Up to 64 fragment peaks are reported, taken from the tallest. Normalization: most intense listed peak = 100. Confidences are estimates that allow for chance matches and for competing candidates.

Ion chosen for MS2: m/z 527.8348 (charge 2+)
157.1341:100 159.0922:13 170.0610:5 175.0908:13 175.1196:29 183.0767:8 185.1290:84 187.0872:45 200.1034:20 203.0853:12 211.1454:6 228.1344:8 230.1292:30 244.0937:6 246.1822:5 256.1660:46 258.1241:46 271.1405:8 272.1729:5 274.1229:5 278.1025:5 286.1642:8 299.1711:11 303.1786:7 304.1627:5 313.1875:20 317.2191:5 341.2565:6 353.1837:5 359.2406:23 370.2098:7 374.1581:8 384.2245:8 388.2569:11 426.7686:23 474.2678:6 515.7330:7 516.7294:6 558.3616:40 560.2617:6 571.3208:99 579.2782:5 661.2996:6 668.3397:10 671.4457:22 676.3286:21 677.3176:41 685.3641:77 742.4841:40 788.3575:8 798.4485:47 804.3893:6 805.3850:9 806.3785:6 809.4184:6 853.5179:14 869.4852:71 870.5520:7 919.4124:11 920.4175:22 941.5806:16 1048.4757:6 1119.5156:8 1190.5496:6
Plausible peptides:
- IAQALGLAAVK 99%
Mods: none; Elemental formula: C48H87N13O13; Theoretical neutral mass: 1053.6546 Da; Matched intensity: 30%; Cleavages seen: 8 of 10; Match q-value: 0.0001; Neutral mass: 1053.655 Da
Peak annotations: 157.13: a2; 185.13: b2; 246.18: y2; 271.14: AQA internal; 313.19: b3; 317.22: y3; 370.21: QALG internal; 384.22: b4; 388.26: y4; 558.36: y6; 671.45: y7; 742.48: y8; 853.52: y9-NH3; 941.58: y10
Another precursor seems to contribute: ALALNPDLAR, 2+, precursor 527.31. Ions: 175.12: y1; 256.17: b3; 359.24: y3; 474.27: y4; 571.32: y5; 685.36: y6; 798.45: y7; 869.49: y8

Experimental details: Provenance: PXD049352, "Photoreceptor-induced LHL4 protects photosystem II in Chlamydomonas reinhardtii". Organism: Chlamydomonas reinhardtii. Mildly lysed cells crosslinked with DMTMM, thylakoids purified and separated by BN-PAGE; LHL4 bands excised, re-crosslinked, in-gel digested; 180 min LC gradient, Orbitrap Exploris 480, stepped HCD, charge 3-8. Digestion protease: trypsin. Note that the instrument was Orbitrap Exploris 480.